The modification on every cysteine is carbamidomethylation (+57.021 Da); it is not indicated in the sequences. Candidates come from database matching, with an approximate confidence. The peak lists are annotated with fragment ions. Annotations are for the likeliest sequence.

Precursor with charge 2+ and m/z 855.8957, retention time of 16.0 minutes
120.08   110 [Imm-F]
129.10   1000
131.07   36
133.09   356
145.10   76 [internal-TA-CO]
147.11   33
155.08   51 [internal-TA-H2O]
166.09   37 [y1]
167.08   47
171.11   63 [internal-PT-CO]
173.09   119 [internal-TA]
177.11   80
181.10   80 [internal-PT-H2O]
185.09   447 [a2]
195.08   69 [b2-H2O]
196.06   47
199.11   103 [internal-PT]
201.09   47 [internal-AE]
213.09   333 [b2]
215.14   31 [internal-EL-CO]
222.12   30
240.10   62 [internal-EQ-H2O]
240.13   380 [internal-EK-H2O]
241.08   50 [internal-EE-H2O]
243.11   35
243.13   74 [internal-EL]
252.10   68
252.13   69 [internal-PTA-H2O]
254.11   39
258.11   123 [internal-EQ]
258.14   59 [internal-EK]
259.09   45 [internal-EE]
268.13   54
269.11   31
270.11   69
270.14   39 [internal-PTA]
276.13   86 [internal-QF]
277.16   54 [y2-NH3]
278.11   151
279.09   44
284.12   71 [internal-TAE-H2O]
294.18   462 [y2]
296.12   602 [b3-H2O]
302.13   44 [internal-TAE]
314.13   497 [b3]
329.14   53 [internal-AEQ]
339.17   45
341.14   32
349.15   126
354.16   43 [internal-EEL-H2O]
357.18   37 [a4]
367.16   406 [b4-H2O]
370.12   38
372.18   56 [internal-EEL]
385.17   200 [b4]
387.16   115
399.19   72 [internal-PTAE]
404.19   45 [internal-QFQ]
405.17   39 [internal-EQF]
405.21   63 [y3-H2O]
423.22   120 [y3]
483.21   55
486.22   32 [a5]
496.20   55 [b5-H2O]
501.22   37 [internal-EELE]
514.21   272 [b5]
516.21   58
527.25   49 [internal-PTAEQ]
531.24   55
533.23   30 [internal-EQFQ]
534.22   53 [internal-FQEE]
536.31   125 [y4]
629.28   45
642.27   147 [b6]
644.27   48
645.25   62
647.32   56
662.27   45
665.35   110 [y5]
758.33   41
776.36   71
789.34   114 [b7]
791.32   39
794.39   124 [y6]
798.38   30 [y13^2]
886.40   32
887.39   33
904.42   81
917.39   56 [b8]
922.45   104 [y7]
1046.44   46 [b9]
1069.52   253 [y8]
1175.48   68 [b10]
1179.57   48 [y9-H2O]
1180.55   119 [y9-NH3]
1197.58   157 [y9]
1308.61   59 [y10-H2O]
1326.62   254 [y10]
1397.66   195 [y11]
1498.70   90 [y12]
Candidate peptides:
* DPTAEQFQEELEKF 0.99
PTMs: none | Explained intensity: 72% | From protein: Caspase-14 (CASP14, P31944) | Residues: 55-68 | Protein's organism: Homo sapiens | Stretches of unproven order: none

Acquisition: Derived from Homo sapiens. Conditions of this sample: material: sweat. The data were collected using HCD fragmentation.